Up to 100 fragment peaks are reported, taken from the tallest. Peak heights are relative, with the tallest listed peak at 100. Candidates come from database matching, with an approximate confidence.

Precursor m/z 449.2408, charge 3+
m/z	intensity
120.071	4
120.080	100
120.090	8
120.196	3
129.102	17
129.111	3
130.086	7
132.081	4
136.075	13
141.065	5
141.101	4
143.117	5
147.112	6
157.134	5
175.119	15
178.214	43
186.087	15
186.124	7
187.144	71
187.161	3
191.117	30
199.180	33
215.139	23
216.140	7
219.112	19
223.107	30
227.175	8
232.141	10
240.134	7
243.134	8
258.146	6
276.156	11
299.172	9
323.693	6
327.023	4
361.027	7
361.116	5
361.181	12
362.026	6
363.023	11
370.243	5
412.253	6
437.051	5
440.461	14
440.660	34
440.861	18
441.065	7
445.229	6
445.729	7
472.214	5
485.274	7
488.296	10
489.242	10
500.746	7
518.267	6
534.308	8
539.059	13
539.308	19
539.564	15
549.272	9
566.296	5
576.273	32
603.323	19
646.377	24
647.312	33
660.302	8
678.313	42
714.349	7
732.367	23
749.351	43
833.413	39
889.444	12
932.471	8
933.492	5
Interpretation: TLLEK[GG]ASQEGR
Probability correct: 0.99
Bonds covered: 8 of 10
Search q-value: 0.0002
Protein's organism: Homo sapiens
Annotation: y1 +R 175.119, y2 +G 232.141, y3 +E 361.181, y4 +Q 489.242, y5 +S 576.273, y6 +A 647.312, y7 +K[GG] 889.444, y7 2+ 445.229, y9 2+ +LE 566.296, b2 +TL 215.139, y4-NH3 472.214, y8-H2O 2+ 500.746, b9-NH3 2+ 549.272, a2 187.144, internal LEK[GG] 485.274, b2 13C 216.140

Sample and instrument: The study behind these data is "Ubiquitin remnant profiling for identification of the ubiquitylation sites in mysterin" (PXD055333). Sample species: Homo sapiens. Sample conditions: strain: HEK293T; material: cells; genotype: mysterin wild type overexpression; extract: K-ε-GG ubiquitin remnant peptide enrichment. Proteolytic enzyme: trypsin. Instrument: Orbitrap Fusion Lumos, HCD.